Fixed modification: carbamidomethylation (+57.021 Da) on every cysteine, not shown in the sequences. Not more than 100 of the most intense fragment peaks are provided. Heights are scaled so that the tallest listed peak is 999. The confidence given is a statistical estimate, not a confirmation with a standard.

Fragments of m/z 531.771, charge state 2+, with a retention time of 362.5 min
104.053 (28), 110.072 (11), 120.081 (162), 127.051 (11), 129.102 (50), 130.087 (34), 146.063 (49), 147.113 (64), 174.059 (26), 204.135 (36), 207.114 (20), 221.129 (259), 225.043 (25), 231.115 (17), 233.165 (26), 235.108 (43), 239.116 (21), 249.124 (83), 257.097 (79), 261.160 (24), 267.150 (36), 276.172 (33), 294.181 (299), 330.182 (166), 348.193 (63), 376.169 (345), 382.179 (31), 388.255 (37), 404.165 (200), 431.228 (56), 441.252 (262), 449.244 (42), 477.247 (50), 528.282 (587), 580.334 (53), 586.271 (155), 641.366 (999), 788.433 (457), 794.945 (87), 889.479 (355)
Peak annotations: y1 147.113, y2 294.181, y3 441.252, y4 528.282, y5 641.366, y6 788.433, y7 889.479, b1 174.059, y1-H2O 129.102, y1-NH3 130.087, y2-H2O 276.172, b2-H2O 257.097, b3-H2O 404.165, a1 146.063, internal SF-CO 207.114, internal TF-CO 221.129, internal TF-H2O 231.115, internal FL-CO 233.165, internal SF 235.108, internal TF 249.124, internal FL 261.160, internal FLS-H2O 330.182, internal FLS 348.193, internal SFF 382.179, imm M 104.053, imm F 120.081
Proposed peptide: [+42.0106]-MTFLSFFK
Match probability: 99%
Calculated mass: 1061.5256 Da
Intensity explained: 82%
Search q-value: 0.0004
Protein match: Pyrophosphate--fructose 6-phosphate 1-phosphotransferase (BN1205_067980, B9Q857)
Position in protein: 1-8
Protein's organism: Toxoplasma gondii
Residues the ladder does not order: none

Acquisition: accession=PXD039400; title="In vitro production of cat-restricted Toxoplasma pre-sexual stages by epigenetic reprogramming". Species in the dataset: Homo sapiens and Toxoplasma gondii RH. Experimental condition: strain: RH AP2XII-1 mAID / AP2XI-2 mAID; material: infected human foreskin fibroblast cells; genotype: AP2XII-1 and AP2XI-2 conditional double knockdown (auxin-inducible degron); treatment: indole-3-acetic acid (AP2 depletion); time: 48 h; medium: DMEM with 10% fetal bovine serum. Proteolytic enzyme: trypsin. Instrument of acquisition: Q Exactive HF.